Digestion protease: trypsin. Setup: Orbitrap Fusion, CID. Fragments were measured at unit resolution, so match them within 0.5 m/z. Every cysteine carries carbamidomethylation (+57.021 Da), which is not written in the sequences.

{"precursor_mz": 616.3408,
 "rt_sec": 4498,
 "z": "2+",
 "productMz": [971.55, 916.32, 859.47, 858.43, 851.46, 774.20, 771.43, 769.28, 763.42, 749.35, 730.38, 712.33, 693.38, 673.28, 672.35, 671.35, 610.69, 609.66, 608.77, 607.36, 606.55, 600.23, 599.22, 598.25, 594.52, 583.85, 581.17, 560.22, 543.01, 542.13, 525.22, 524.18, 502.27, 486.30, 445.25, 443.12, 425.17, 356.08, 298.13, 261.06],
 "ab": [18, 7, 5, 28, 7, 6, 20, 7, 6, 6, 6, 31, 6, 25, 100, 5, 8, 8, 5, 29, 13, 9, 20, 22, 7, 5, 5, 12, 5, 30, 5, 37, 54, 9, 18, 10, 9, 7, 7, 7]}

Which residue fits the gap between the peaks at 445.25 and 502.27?
The separation is 57.02, consistent with glycine (G) at residue mass 57.02.

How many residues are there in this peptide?
Peptide length = 11 residues.

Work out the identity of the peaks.
298.13 y2 +LR[Label:13C(6)15N(4)]
445.25 y3 +F
502.27 y4 +G
672.35 y6 +GL
771.43 y7 +V
858.43 y8 +S
971.55 y9 +L
486.30 y9++
261.06 b2 +EM
560.22 b5 +LSV
730.38 b7 +GL
598.25 y5-NH3
356.08 b3-H2O
443.12 b4-H2O
542.13 b5-H2O
712.33 b7-H2O
769.28 b8-H2O
916.32 b9-H2O
607.36 p-H2O++
543.01 b5-H2O iso1
673.28 y6 iso1
859.47 y8 iso1

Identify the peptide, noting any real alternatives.
EMLSVGLGFLR[Label:13C(6)15N(4)] (prob. 0.99)

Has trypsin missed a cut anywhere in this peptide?
No, none.